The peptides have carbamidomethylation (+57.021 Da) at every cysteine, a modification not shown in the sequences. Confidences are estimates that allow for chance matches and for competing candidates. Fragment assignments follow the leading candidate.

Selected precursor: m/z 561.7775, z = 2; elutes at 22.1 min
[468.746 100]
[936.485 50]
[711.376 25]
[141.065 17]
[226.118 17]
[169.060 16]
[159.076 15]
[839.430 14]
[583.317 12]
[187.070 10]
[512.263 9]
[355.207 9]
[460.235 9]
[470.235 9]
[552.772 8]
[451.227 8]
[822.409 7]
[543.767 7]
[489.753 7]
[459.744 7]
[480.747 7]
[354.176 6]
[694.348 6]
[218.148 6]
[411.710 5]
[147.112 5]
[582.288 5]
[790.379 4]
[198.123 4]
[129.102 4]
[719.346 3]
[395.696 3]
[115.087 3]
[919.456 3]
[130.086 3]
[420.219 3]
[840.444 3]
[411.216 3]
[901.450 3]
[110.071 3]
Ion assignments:
y8++	468.746
y8	936.485
y6	711.376
int PQ	226.118
b2-H2O	169.060
a2	159.076
y7	839.430
y5	583.317
b2	187.070
y9++	512.263
y3	355.207
y8-NH3++	460.235
y4	470.235
prec-H2O++	552.772
y7-NH3	822.409
y8-H2O++	459.744
int PQQ	354.176
y6-NH3	694.348
y2	218.148
y7-NH3++	411.710
y1	147.112
int PQQID	582.288
int PQ-CO	198.123
y1-H2O	129.102
int PQQIDH	719.346
y8-NH3	919.456
y1-NH3	130.086
y7++	420.219
y7-H2O++	411.216
H immonium	110.071
Peptide call: (ac)-GSPQQIDHAK, firm, 99%
Formula: C47H75N15O17 | Monoisotopic mass: 1121.5465 Da | Explained intensity: 86% | Neutral mass: 1121.540 Da

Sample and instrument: The material is from Homo sapiens. The protease here was trypsin. Fragmentation used: HCD.